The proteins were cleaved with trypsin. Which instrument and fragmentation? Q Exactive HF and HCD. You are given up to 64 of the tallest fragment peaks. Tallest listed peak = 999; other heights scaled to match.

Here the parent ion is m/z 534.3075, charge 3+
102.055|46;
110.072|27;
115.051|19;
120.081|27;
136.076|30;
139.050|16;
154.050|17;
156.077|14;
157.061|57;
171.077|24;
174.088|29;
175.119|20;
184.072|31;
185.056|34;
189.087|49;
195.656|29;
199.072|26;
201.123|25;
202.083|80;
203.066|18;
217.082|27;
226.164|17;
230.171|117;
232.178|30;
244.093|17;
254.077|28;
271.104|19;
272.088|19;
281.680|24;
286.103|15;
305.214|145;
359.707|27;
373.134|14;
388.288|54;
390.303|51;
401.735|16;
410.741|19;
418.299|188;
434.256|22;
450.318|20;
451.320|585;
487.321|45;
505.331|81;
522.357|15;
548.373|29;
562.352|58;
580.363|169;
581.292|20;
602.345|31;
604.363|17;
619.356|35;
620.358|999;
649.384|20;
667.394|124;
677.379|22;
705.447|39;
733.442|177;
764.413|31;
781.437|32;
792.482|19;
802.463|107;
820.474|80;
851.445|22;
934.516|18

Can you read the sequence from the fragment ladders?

Taking the precursor at m/z 534.3075 with its charge of 3+, we get a neutral mass of 1599.901 Da.

y ladder, starting at 19.018 for water plus a proton, read from the C-terminus:
y1 451.320: +432.302 = K(+304.21)
y2 580.363: +129.043 = E
y3 667.394: +87.031 = S
y4 781.437: +114.043 = N
MH+ exceeds the last y ion by 819.47, corresponding to a gap (residues unknown)

b ladder, read from the N-terminal end, beginning with a proton (1.007):
b1 418.299: +417.292 = L/I with the terminal +304.21
b2 505.331: +87.032 = S
b3 620.358: +115.027 = D
b4 733.442: +113.084 = L/I
b5 820.474: +87.032 = S
b6 934.516: +114.042 = N
The whole peptide (MH+ - H2O) lies 648.38 above the last b ion, matching a gap (residues unknown)

The matching sequence is (+304.21)-LSDLSNSEK(+304.21), which has a calculated mass of 1599.896 Da. Telling L from I takes more than these masses.

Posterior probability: 99%
Assignments: 102.055 = imm E, 174.088 = SN-CO internal, 184.072 = SN-H2O internal, 185.056 = SD-H2O internal, 189.087 = SE-CO internal, 199.072 = SE-H2O internal, 201.123 = LS internal, 202.083 = SN internal, 203.066 = SD internal, 217.082 = SE internal, 226.164 = y1++, 281.680 = y2-H2O++, 305.214 = whole tag, 390.303 = a1, 418.299 = b1, 451.320 = y1, 487.321 = b2-H2O, 505.331 = b2, 562.352 = y2-H2O, 580.363 = y2, 602.345 = b3-H2O, 620.358 = b3, 649.384 = y3-H2O, 667.394 = y3, 705.447 = a4, 733.442 = b4, 764.413 = y4-NH3, 781.437 = y4, 792.482 = a5, 802.463 = b5-H2O, 820.474 = b5, 851.445 = y5-NH3, 934.516 = b6